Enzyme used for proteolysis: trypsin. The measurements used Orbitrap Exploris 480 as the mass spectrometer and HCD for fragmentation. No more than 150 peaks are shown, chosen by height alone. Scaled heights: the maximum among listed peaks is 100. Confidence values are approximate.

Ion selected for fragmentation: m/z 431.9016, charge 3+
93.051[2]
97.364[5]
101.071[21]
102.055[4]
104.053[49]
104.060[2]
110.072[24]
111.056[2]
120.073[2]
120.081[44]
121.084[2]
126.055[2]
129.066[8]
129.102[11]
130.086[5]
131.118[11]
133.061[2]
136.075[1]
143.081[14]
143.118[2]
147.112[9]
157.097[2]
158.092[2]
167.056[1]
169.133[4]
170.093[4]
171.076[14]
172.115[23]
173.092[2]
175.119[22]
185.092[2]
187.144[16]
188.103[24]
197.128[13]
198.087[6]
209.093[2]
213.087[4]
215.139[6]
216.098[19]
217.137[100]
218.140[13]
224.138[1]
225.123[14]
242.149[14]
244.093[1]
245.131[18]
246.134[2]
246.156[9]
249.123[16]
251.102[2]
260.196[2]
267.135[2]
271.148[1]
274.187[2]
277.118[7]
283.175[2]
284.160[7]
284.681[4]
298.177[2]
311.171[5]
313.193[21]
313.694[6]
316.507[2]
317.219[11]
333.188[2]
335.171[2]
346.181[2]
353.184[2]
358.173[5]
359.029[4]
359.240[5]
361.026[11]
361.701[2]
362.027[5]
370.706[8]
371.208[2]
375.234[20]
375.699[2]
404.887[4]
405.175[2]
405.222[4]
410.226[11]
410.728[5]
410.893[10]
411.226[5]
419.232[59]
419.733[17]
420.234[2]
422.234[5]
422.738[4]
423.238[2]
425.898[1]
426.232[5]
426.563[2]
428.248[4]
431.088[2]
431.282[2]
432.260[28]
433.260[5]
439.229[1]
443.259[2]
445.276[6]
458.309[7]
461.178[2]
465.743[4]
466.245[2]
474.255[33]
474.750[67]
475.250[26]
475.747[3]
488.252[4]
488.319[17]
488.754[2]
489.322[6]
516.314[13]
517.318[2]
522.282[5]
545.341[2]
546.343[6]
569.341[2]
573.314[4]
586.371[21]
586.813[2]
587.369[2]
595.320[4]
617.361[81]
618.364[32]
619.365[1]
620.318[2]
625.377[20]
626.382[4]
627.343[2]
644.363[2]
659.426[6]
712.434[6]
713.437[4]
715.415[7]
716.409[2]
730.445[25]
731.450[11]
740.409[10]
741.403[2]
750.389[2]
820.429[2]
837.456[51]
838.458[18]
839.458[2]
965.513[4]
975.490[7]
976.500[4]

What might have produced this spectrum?
NTLQPDHLTVR
Probability: 99%

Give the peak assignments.
ion	m/z
y1 +R	175.119
y2 +V	274.187
y3 +T	375.234
y4 +L	488.319
y5 +H	625.377
y5++	313.193
y6 +D	740.409
y6++	370.706
y7 +P	837.456
y7++	419.232
y8 +Q	965.513
b2 +NT	216.098
y1-NH3	158.092
y6-H2O++	361.701
y7-NH3	820.429
y7-H2O++	410.226
y8-H2O++	474.255
y8-NH3++	474.750
b2-H2O	198.087
b3-H2O	311.171
b4-H2O	439.229
a2	188.103
p-H2O+++	425.898
immonium Q	101.071
immonium H	110.072
y5++ iso1	313.694
y6++ iso1	371.208
y7-H2O++ iso1	410.728
y7++ iso1	419.733
y7++ iso2	420.234
y8-NH3++ iso1	475.250
y4 iso1	489.322
y5 iso1	626.382
y7 iso1	838.458
y7 iso2	839.458
Probably mixed in: MLTAQGLK (2+), giving y1 147.112, b2 245.131, y2 260.196, y3 317.219, b3 346.181, y4 445.276, y5 516.314, y6 617.361, y7 730.445